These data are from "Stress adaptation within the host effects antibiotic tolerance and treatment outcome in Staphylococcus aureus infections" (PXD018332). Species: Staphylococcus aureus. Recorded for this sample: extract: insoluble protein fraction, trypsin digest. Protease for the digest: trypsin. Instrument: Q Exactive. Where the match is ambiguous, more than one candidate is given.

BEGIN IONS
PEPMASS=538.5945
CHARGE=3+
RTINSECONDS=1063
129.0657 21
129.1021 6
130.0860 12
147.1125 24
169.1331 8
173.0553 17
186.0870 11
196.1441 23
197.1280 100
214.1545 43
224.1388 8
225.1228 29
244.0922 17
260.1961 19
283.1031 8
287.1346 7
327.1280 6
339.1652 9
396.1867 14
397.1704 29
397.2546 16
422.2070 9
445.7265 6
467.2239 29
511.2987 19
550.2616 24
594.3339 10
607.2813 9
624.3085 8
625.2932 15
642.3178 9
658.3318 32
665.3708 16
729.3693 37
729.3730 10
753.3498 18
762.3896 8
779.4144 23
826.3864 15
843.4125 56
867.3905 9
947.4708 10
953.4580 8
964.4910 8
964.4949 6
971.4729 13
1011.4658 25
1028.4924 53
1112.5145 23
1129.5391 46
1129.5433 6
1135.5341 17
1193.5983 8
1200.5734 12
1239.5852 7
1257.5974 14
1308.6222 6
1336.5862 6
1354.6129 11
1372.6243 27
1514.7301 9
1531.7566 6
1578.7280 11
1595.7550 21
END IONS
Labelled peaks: {"y(1)": 147.1125, "y(2)": 260.1961, "y(3)": 397.2546, "y(4)": 511.2987, "y(5)": 658.3318, "y(6)": 729.3730, "y(7)": 843.4125, "y(7)²⁺": 422.2070, "y(8)": 971.4729, "y(9)": 1028.4924, "y(10)": 1129.5433, "y(11)": 1200.5734, "y(12)": 1257.5974, "y(13)": 1372.6243, "y(1)-H2O": 129.1021, "y(1)-NH3": 130.0860, "y(5)-CH4SO": 594.3339, "y(6)-CH4SO": 665.3708, "y(7)-CH4SO": 779.4144, "y(7)-NH3": 826.3864, "y(9)-CH4SO": 964.4949, "y(9)-NH3": 1011.4658, "y(10)-NH3": 1112.5145, "y(12)-CH4SO": 1193.5983, "y(12)-H2O": 1239.5852, "y(13)-CH4SO": 1308.6222, "y(13)-H2O": 1354.6129, "b(2)-H2O": 224.1388, "b(2)-NH3": 225.1228, "b(3)-H2O": 339.1652, "b(4)-H2O": 396.1867, "b(4)-NH3": 397.1704, "b(5)-H2O": 467.2239, "b(7)-H2O": 625.2932, "b(8)-H2O": 753.3498, "b(9)-H2O": 867.3905, "a(2)": 214.1545, "internal GA": 129.0657, "internal DG": 173.0553, "internal GQ": 186.0870, "internal DGA": 244.0922, "internal TGQ": 287.1346}
Assignment: QIDGATGQNAM[+15.9949]NHIK 0.99
PTMs: oxidation on M11
Monoisotopic mass: 1612.7628 Da
Precursor error: -0.7 ppm
Cleavages seen: 13 of 14
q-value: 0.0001
Order taken from the database: Q1-I2